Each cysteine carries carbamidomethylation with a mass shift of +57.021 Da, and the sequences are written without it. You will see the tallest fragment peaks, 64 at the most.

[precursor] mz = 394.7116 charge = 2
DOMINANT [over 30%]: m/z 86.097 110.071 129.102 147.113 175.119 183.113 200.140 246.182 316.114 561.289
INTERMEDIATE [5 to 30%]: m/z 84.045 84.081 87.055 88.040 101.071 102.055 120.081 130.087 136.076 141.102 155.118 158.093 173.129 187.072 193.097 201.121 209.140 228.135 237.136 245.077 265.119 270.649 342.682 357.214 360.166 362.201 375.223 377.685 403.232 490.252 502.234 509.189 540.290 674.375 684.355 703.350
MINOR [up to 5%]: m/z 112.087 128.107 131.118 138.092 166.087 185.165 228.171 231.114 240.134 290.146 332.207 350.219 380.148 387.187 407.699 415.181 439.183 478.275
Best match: NLADEVK [almost certain]
Modified residues: none
Precursor mass error: +1.3 ppm
Explained intensity: 57%
Observed mass: 787.409 Da
Annotated peaks:
immonium E-18	84.045
immonium K-17	84.081
immonium L/I	86.097
a1	87.055
immonium D	88.040
immonium E	102.055
y1-18	129.102
y1-17	130.087
y1	147.113
int. AD	187.072
a2	200.140
b2	228.135
y2-18	228.171
int. DE	245.077
y2	246.182
int. ADE	316.114
y3-18	357.214
y3	375.223
int. ADEV	415.181
y4	490.252
y5	561.289
y6	674.375
Probable co-eluting peptide: HVLQYHIDR, 3+, precursor 394.21. Ions: y1 175.119, b2 237.136, y2 290.146, b3 350.219, y3 403.232, b4 478.275, y4 540.290, y5 703.350

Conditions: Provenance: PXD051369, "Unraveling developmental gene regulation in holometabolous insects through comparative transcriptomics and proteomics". The sample was taken from Bombyx mori. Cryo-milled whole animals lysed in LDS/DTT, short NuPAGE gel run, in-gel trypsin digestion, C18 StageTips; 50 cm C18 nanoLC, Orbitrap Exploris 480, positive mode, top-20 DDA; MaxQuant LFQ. The sample: material: whole animal; time: pupa, day 3 post-pupation; stage: pupa. Peptides were generated by digestion with trypsin. Mass spectrometer: Orbitrap Exploris 480. Fragmentation method: HCD.